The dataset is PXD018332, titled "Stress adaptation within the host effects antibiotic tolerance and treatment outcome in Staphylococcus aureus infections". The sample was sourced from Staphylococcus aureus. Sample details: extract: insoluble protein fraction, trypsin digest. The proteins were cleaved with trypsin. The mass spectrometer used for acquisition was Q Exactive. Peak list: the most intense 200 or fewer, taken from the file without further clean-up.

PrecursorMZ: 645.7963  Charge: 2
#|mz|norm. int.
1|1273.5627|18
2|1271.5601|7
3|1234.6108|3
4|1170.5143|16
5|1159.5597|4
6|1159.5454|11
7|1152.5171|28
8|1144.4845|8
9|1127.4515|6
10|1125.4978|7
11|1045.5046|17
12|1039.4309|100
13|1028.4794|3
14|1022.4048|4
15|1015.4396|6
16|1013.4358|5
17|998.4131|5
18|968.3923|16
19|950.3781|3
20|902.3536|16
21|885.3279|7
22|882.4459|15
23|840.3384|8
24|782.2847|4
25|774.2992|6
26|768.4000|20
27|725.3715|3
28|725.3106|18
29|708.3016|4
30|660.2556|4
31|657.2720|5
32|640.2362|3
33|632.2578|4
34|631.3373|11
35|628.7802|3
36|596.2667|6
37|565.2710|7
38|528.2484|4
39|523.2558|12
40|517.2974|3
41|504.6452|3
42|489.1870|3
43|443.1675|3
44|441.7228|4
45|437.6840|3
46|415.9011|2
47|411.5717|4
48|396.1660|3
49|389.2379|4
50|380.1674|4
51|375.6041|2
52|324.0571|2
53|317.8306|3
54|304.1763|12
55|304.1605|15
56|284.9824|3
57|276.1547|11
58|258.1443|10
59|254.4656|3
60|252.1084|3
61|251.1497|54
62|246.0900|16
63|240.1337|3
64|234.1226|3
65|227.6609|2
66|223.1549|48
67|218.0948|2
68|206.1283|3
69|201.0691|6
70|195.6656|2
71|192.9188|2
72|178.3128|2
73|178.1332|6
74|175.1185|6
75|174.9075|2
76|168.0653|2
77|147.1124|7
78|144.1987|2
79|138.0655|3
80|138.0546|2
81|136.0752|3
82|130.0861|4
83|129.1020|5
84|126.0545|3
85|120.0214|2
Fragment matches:
- 129.1020: y1-H2O
- 130.0861: y1-NH3
- 136.0752: imm(Y)
- 147.1124: y1
- 218.0948: a2
- 246.0900: b2
- 258.1443: y2-H2O
- 276.1547: y2
- 380.1674: HNQ internal
- 389.2379: y3
- 441.7228: y7²⁺
- 443.1675: b7-NH3²⁺
- 517.2974: y4
- 523.2558: y8²⁺
- 631.3373: y5
- 632.2578: a5
- 660.2556: b5
- 768.4000: y6
- 774.2992: b6
- 882.4459: y7
- 885.3279: b7-NH3
- 902.3536: b7
- 998.4131: b8-NH3
- 1015.4396: b8
- 1028.4794: y8-NH3
- 1045.5046: y8
- 1127.4515: b9-NH3
- 1144.4845: b9
- 1159.5454: y9
Sequence: MNYNHNQIEK (0.99)
Chemical formula: C54H83N17O18S
Calculated monoisotopic mass: 1289.5823 Da
Mass error: -3.3 ppm
Intensity explained: 32%
Bond coverage: 9 of 9
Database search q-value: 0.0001
Precursor neutral mass: 1289.578 Da
Order taken from the database: none